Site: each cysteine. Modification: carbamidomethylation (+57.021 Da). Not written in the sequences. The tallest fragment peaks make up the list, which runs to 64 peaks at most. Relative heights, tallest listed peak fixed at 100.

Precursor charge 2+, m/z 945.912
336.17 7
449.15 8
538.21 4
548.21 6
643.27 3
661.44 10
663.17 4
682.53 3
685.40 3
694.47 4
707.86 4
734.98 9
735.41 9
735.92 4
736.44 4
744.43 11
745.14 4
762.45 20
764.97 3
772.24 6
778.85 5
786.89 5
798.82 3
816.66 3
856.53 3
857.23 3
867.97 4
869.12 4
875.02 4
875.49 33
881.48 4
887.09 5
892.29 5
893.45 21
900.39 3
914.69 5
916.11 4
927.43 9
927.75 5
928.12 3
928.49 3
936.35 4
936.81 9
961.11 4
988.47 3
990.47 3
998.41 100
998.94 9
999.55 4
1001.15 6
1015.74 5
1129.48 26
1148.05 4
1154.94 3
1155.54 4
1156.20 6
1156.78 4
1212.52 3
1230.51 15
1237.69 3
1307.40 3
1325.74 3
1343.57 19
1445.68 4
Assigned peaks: 538.21 = y(4); 685.40 = y(5) +M(+15.99); 772.24 = y(6) +S; 998.41 = y(8) +PE; 1129.48 = y(9) +M; 1230.51 = y(10) +T; 1343.57 = y(11) +L; 336.17 = b(3) +GYD; 449.15 = b(4) +L; 548.21 = b(5) +V; 661.44 = b(6) +L; 762.45 = b(7) +T; 893.45 = b(8) +M; 990.47 = b(9) +P; 1212.52 = y(10)-H2O; 643.27 = b(6)-H2O; 744.43 = b(7)-H2O; 875.49 = b(8)-H2O; 936.81 = prec-H2O++
First choice: GYDLVLTMPESM(+15.99)SM(+15.99)ER (99%)
Share of listed intensity explained: 61% | Bonds covered: 10 of 15 | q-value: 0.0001 | Source protein: Cysteine synthase (AB1Y20_004784, A0AB34IZ40) | Species: Prymnesium parvum

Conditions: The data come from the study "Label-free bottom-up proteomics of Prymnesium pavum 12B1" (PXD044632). Species: Prymnesium parvum. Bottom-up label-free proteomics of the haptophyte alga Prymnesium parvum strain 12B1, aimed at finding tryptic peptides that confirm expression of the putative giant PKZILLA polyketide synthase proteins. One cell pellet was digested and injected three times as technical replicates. Experimental condition: strain: 12B1; material: lyophilized cell pellet; extract: tryptic peptides (urea/SDS lysate). The protein sample was treated with trypsin for digestion. Precursors were fragmented using CID; instrument: Orbitrap Fusion. MS2 resolution: low (0.5 m/z tolerance).